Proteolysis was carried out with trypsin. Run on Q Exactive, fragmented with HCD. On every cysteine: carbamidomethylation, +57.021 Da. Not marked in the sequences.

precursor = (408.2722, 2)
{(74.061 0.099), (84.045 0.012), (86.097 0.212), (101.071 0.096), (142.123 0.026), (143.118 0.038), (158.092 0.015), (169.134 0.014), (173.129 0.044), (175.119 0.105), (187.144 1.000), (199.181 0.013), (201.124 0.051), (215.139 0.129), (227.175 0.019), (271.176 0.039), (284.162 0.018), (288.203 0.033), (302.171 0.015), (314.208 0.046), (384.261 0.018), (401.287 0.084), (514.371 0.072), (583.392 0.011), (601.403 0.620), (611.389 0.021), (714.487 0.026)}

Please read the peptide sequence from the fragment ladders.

The uncharged mass of the precursor at m/z 408.2722 (2+) is 814.530 Da.

Reading the y ions from the C-terminus, with water plus a proton (19.018) as the start:
y1 175.119: +156.101 = R
y2 288.203: +113.084 = L/I
y3 401.287: +113.084 = L/I
y4 514.371: +113.084 = L/I
y5 601.403: +87.032 = S
y6 714.487: +113.084 = L/I
The last y ion falls 101.05 short of MH+, which corresponds to T

b ladder, starting at 1.007 for a proton, read from the N-terminus:
b2 215.139: +214.132 = a gap that fits L/I + T (order open)
b3 302.171: +87.032 = S

The matching peptide is TLSLLLR; 814.528 Da is its calculated mass. The steps do not tell L from I, so the letters chosen there are not shown by the ladders.

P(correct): 0.99
Peak assignments: 74.061 (a1+); 86.097 (immonium L/I); 158.092 (y1-NH3+); 173.129 (internal-LS-CO); 175.119 (y1+); 187.144 (a2+); 199.181 (internal-LL-CO); 201.124 (internal-LS); 215.139 (b2+); 227.175 (internal-LL); 271.176 (y2-NH3+); 284.162 (b3-H2O+); 288.203 (y2+); 302.171 (b3+); 314.208 (internal-LSL); 384.261 (y3-NH3+); 401.287 (y3+); 514.371 (y4+); 583.392 (y5-H2O+); 601.403 (y5+); 714.487 (y6+)